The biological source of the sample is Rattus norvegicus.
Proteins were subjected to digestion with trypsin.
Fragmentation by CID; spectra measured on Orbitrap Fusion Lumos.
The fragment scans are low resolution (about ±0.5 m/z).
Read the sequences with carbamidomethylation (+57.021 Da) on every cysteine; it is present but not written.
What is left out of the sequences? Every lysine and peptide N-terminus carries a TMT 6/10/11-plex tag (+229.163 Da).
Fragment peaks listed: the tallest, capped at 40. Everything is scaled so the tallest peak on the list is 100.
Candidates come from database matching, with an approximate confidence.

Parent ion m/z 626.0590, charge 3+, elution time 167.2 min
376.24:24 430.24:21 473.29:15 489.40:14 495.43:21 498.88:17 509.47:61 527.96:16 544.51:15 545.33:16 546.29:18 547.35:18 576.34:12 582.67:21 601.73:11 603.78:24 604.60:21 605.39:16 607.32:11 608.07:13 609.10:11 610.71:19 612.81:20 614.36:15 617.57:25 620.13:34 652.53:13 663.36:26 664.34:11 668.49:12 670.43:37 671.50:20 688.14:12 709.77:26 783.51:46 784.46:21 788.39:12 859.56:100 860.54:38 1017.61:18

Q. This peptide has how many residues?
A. Length: 13 residues.

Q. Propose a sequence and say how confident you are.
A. LVVELPHPVSSKL
Confidence: confident, 99%

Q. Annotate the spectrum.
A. 859.56 = y6; 509.47 = b7²⁺; 783.51 = b5; 860.54 = y6+i; 670.43 = b4; 620.13 = precursor-H2O³⁺; 663.36 = y4; 603.78 = y9²⁺; 430.24 = y6²⁺; 784.46 = b5+i; 671.50 = b4+i; 1017.61 = b7; 498.88 = y7²⁺; 489.40 = y2; 576.34 = y3; 668.49 = y10²⁺; 664.34 = y4+i; 607.32 = b9²⁺

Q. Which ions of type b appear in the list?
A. b4, b5, b7 and b9.

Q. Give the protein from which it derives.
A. 15-oxoprostaglandin 13-reductase (Ptgr3, D4A264), residues 365 to 377.

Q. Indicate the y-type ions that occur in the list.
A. y2, y3, y4, y6, y7, y9 and y10.

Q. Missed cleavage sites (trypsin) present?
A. Yes, 1; the enzyme did not cut after K12.